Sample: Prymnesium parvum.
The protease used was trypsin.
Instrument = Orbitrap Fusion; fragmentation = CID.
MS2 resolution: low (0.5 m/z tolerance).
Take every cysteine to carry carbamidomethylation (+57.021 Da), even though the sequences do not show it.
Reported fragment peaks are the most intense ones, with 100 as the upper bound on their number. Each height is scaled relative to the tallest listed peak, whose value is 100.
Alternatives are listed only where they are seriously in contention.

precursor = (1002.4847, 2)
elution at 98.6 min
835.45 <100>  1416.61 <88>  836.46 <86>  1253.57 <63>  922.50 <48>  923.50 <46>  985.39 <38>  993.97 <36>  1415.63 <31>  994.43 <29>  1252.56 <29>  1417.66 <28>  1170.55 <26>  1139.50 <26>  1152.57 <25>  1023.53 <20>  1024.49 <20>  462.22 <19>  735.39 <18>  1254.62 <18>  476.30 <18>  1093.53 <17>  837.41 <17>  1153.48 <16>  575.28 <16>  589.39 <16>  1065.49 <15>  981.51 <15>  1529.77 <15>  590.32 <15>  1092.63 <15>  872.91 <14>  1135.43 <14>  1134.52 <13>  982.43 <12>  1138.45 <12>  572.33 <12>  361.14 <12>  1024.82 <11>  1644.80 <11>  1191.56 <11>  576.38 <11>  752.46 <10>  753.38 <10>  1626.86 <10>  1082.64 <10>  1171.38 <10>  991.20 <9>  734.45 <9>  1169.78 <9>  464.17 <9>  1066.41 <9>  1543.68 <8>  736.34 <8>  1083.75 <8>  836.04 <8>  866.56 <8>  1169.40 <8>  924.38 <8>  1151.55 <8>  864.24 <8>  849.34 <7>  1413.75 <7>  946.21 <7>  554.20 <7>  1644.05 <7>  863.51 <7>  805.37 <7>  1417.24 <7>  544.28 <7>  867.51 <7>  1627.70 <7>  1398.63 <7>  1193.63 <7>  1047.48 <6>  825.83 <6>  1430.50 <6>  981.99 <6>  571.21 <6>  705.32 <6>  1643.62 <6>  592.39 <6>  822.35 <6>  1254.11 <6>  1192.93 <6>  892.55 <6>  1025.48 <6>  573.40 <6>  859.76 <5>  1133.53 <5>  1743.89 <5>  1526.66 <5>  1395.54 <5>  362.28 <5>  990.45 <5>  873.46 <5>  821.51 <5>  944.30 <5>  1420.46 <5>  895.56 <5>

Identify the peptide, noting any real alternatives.
IFTNLYNDTSPYLTDAR, probability 0.99

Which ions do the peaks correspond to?
  835.45 y7
  922.50 y8
  993.97 prec-H2O^2+
  1415.63 y12
  1252.56 y11
  1152.57 b10-NH3
  1023.53 y9
  462.22 y4
  735.39 b6-NH3
  476.30 b4
  1153.48 b10-NH3 isotope
  575.28 y5
  589.39 b5
  1065.49 b9-NH3
  981.51 b8
  872.91 y15^2+
  1138.45 y10
  572.33 b5-NH3
  361.14 y3
  752.46 b6
  1626.86 b14-NH3
  1082.64 b9
  734.45 b6-H2O
  1066.41 b9-NH3 isotope
  736.34 b6-NH3 isotope
  1083.75 b9 isotope
  866.56 b7
  1151.55 b10-H2O
  849.34 b7-NH3
  946.21 y16^2+
  1627.70 b14-NH3 isotope
  1398.63 y12-NH3
  571.21 b5-H2O
  573.40 b5-NH3 isotope
  1743.89 y15

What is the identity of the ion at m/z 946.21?
Peak m/z 946.21 -> y16^2+: the last 16 residues (FTNLYNDTSPYLTDAR), charge 2+.

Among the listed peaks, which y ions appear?
y3, y4, y5, y7, y8, y9, y10, y11, y12, y15 and y16.

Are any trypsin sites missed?
Missed cleavages: none.